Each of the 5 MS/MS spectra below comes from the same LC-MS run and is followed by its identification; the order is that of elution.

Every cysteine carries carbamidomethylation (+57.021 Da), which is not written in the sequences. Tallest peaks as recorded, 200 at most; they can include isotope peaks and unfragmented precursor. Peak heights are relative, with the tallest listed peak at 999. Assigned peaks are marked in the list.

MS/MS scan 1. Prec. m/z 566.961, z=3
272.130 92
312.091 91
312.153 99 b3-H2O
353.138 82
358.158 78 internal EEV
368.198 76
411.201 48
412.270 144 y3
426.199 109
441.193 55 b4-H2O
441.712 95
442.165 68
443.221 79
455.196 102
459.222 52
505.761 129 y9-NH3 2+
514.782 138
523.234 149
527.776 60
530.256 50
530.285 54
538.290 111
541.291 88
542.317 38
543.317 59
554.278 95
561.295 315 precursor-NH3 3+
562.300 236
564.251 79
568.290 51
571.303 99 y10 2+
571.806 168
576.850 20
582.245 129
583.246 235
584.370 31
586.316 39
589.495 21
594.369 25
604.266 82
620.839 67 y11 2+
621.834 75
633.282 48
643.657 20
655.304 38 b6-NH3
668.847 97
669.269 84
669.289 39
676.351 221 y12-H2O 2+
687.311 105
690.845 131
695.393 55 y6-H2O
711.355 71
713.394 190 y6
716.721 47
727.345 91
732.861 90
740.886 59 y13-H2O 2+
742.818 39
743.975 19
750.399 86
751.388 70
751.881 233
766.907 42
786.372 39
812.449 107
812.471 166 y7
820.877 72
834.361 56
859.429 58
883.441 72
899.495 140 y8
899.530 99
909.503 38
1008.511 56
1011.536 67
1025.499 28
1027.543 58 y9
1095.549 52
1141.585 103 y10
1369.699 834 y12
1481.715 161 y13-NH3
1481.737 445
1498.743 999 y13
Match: SLEEVNQSVATEHKK, probability 0.99
Elemental formula: C71H119N21O27
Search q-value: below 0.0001
From protein: Divalent metal cation transporter MntH (mntH, A0A1J7BUJ0)

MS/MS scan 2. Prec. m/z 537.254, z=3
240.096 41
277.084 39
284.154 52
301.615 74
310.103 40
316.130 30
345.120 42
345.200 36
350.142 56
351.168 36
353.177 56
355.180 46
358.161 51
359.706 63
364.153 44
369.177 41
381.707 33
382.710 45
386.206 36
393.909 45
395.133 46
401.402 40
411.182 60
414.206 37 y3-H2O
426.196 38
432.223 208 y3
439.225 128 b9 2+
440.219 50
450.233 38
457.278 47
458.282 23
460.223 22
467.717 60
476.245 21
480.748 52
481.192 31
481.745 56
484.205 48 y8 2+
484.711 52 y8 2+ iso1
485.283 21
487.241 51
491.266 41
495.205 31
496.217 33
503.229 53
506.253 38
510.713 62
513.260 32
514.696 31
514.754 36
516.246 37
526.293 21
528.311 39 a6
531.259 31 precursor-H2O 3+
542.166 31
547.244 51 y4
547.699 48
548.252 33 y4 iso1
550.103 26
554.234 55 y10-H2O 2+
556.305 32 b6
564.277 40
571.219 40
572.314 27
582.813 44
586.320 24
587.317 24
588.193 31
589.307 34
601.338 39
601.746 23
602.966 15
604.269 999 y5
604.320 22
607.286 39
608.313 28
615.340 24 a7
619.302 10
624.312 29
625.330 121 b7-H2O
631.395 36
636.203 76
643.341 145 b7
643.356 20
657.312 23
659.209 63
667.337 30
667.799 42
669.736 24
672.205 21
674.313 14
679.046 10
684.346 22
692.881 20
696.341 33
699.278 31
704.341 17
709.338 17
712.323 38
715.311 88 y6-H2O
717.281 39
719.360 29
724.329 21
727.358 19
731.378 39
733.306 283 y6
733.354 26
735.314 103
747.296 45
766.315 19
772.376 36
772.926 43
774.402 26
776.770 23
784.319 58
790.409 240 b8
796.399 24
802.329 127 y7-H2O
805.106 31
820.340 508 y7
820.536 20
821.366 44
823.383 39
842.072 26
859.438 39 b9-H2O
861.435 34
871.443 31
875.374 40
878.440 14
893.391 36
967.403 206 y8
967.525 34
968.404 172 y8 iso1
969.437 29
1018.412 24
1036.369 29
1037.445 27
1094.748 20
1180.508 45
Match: GKEGIASFSEGDEQR, probability 0.99
Elemental formula: C66H104N20O27
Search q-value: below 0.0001

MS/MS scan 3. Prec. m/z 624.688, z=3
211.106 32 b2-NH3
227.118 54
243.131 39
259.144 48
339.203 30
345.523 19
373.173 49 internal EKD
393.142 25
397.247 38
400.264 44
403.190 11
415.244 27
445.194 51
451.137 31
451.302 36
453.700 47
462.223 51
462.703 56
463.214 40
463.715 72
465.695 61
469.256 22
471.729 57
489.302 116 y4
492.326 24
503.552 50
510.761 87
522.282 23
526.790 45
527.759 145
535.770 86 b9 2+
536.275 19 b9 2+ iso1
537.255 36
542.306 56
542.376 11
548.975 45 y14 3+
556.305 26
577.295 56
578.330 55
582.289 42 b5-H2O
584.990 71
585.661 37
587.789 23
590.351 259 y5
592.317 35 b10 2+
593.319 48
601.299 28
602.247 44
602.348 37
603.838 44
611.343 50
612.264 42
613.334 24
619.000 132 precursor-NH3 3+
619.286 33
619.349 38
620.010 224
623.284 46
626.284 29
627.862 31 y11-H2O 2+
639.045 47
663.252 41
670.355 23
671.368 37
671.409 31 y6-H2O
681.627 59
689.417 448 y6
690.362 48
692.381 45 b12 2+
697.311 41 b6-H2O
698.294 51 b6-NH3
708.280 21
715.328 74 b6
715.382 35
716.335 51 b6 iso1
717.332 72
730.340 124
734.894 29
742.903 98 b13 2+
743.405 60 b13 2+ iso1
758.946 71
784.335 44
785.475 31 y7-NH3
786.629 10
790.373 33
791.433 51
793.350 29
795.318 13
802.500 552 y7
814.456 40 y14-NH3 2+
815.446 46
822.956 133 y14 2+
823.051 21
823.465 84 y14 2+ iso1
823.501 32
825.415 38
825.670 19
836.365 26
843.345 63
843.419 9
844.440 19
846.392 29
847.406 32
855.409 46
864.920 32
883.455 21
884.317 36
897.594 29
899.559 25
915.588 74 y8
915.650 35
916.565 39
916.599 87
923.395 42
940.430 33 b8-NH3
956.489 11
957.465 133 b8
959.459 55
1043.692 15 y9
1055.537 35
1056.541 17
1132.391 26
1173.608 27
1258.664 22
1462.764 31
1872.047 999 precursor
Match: NLEKDDNKIIVTTIQK, probability 0.99
Elemental formula: C81H142N22O28
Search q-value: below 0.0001
From protein: Type I restriction enzyme endonuclease subunit (Fjoh_4396, A5FBL4)

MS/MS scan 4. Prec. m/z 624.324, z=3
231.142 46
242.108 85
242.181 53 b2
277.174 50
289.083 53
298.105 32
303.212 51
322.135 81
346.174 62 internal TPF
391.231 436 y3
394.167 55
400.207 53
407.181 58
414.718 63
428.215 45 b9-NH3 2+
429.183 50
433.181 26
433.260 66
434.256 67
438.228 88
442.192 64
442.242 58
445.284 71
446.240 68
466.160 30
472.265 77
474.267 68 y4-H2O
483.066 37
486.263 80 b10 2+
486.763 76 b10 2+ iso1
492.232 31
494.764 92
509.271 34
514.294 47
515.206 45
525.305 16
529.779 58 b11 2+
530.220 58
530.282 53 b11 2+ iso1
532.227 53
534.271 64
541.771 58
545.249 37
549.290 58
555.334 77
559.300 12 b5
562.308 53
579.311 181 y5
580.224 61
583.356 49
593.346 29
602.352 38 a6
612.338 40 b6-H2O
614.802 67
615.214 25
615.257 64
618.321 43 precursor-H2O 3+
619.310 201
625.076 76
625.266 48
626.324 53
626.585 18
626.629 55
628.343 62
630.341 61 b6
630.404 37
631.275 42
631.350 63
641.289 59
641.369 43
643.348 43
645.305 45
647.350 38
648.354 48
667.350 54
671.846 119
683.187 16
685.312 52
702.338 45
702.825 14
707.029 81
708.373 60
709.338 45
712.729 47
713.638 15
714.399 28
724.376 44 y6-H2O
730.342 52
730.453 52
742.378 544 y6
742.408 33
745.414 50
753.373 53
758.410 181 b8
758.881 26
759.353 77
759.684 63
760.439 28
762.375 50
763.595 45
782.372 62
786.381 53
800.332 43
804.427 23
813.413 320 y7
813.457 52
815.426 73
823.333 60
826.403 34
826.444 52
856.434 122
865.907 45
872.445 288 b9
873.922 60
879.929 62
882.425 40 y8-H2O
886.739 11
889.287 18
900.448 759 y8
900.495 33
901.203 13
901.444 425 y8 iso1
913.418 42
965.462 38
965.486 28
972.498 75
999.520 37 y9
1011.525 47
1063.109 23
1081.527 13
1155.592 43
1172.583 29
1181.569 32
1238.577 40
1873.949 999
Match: IKTTDAAGNVSAYSTPFK, probability 0.99
Elemental formula: C83H131N21O28
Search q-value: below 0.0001
From protein: Fibronectin, type III domain protein (Fjoh_0621, A5FMB7)

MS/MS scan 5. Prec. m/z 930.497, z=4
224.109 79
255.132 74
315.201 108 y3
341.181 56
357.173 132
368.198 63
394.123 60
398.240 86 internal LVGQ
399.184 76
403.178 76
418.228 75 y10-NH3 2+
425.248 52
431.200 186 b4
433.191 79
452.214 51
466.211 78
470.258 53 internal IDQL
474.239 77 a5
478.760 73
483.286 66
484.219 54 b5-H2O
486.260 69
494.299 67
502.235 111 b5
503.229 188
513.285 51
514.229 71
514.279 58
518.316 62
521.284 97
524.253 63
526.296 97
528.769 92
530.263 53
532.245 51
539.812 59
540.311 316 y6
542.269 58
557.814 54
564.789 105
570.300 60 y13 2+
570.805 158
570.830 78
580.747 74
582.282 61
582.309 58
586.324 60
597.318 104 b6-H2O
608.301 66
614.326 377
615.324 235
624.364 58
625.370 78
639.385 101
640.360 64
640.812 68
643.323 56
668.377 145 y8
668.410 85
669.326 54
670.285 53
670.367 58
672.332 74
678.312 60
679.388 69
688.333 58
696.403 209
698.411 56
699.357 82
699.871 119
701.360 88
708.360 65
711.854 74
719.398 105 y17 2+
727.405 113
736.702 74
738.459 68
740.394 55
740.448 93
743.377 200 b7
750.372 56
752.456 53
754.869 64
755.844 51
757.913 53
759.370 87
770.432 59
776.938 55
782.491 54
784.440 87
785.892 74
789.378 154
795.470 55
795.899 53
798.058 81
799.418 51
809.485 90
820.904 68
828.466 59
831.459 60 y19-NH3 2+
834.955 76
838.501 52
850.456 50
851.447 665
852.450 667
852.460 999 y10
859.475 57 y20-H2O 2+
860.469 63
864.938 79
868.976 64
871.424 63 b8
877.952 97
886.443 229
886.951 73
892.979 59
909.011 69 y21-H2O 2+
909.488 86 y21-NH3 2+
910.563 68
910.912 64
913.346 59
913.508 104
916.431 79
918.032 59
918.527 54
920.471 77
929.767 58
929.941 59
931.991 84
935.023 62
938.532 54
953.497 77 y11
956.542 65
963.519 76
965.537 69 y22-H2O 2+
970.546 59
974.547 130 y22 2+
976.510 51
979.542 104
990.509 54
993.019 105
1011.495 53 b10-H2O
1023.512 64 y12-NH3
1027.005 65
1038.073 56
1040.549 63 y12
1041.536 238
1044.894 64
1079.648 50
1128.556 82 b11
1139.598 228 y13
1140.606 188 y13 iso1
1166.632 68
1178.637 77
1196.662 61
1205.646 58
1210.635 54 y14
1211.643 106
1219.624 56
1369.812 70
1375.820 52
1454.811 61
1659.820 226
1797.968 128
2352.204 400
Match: IDMAAIQQTGVSSIDQLLVGQIAGVAVSTPSGAPGAPAK, probability 0.90
Elemental formula: C161H272N44O54S
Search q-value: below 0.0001

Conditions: Taxonomy: Flavobacterium johnsoniae. The sample: medium: CYE medium. Protein digestion was performed with trypsin. Which instrument? timsTOF Pro.